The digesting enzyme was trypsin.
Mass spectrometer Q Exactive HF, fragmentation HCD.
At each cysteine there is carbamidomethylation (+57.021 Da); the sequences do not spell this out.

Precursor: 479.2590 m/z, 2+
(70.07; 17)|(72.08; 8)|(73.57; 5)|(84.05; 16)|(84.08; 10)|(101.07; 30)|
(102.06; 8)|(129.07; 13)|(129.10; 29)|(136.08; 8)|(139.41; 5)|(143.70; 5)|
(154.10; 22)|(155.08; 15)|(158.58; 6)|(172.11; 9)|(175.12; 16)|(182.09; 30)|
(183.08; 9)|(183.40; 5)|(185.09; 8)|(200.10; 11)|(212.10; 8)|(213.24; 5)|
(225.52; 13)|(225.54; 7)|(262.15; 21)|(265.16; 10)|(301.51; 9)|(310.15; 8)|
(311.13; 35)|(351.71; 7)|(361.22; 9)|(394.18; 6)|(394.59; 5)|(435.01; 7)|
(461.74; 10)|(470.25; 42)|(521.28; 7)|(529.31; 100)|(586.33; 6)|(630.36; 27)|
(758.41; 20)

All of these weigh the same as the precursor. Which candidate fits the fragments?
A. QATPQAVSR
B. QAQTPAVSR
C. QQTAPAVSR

B fits best.

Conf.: 0.99
Peak labels: 70.07 Imm-P | 72.08 Imm-V | 84.05 Imm-Q-NH3 | 101.07 a1 | 172.11 a2 | 175.12 y1 | 182.09 b2-H2O | 183.08 b2-NH3 | 200.10 b2 | 262.15 y2 | 265.16 y5²⁺ | 310.15 b3-H2O | 311.13 b3-NH3 | 361.22 y3 | 470.25 prec-H2O²⁺ | 529.31 y5 | 630.36 y6 | 758.41 y7